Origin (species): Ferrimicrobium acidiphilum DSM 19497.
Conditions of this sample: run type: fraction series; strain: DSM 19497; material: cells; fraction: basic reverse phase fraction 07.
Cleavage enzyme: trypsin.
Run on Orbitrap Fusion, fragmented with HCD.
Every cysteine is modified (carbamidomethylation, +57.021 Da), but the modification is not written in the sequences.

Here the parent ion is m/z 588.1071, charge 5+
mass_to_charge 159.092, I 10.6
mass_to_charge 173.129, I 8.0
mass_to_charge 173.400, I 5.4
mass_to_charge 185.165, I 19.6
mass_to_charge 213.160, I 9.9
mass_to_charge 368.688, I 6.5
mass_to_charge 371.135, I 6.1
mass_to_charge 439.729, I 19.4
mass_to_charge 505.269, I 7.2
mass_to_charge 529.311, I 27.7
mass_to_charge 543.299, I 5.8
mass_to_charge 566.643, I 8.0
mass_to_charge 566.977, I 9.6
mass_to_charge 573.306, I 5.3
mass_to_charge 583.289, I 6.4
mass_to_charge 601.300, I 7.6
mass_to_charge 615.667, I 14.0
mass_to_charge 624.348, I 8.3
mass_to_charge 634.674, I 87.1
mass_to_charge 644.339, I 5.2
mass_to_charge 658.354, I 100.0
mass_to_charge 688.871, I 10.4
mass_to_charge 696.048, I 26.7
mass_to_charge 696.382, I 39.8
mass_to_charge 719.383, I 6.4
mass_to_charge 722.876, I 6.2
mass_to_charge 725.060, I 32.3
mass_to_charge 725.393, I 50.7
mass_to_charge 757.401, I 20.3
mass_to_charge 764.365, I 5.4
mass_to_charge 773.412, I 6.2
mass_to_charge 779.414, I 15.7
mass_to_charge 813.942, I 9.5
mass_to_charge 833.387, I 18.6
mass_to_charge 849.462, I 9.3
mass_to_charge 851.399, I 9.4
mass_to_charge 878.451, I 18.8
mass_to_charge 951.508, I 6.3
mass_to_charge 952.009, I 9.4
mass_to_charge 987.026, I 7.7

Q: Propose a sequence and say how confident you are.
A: LVDSWYSLAGFALHEAGLKPHDPSVAR
Reliability: 99%

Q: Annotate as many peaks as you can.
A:
- 529.31: y5
- 644.34: y6
- 878.45: y8
- 439.73: y8^2
- 624.35: y12^2
- 688.87: y13^2
- 757.40: y14^2
- 505.27: y14^3
- 813.94: y15^2
- 849.46: y16^2
- 566.64: y16^3
- 615.67: y17^3
- 951.51: y18^2
- 634.67: y18^3
- 987.03: y19^2
- 658.35: y19^3
- 696.05: y20^3
- 725.06: y21^3
- 779.41: y22^3
- 213.16: b2
- 601.30: b5
- 764.37: b6
- 851.40: b7
- 719.38: b20^3
- 583.29: b5-18
- 833.39: b7-18
- 185.17: a2
- 573.31: a5
- 159.09: Imm-W
- 566.98: y16^3+i
- 696.38: y20^3+i
- 725.39: y21^3+i
- 952.01: y18^2+i

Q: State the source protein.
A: DSBA-like thioredoxin domain protein (FEAC_13840, A0A0D8FX86), residues 103 to 129.

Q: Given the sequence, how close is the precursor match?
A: Compared with the calculated m/z (588.1069), the error amounts to +0.4 ppm.

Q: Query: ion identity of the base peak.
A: m/z 658.354 is assigned as y19^3, that is, the last 19 residues (AGFALHEAGLKPHDPSVAR), charge 3+.